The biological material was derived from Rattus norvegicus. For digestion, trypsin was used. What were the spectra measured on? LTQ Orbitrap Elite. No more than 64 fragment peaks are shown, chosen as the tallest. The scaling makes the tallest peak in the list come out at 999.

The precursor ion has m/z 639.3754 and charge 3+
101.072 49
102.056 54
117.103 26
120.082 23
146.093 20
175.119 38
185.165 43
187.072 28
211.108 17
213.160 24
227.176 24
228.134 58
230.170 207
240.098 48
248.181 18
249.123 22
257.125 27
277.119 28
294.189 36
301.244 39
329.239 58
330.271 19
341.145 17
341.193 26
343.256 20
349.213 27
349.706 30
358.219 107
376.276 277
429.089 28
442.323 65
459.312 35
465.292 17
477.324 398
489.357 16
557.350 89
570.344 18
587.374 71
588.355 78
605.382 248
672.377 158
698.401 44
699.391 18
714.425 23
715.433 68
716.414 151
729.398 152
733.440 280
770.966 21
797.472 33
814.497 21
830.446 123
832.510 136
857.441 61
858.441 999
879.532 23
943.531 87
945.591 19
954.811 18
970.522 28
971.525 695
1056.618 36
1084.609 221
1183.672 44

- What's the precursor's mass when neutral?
  That works out to 1915.104 Da: (m/z − 1.00728) × 3.

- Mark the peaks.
  b6+ at 858.441 | b7+ at 971.525 | y2+ at 477.324 | y4+ at 733.440 | y1+ at 376.276 | y3+ at 605.382 | b8+ at 1084.609 | intact tag at 230.170 | b4+ at 672.377 | b5+ at 729.398 | y4-NH3+ at 716.414 | y5+ at 832.510 | a6+ at 830.446 | y4-H2O++ at 358.219 | b3+ at 557.350 | a7+ at 943.531 | y3-NH3+ at 588.355 | y3-H2O+ at 587.374 | y4-H2O+ at 715.433 | b2+ at 442.323 | int(VQ) at 228.134 | b1+ at 329.239 | Imm-E at 102.056 | Imm-Q at 101.072 | b9+ at 1183.672 | int(LV-CO) at 185.165 | a1+ at 301.244 | a8+ at 1056.618 | y3-H2O++ at 294.189 | y2-H2O+ at 459.312 | int(GE) at 187.072 | int(QQ) at 257.125 | int(LL) at 227.176 | int(LV) at 213.160 | y5-H2O+ at 814.497 | y6+ at 945.591

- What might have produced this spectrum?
  [+229.1629]-VLDDGELLVQQTK[+229.1629]
Match probability: 0.99

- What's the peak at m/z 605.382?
  m/z 605.382 is assigned as y3+, that is, the last 3 residues (QTK), charge 1+.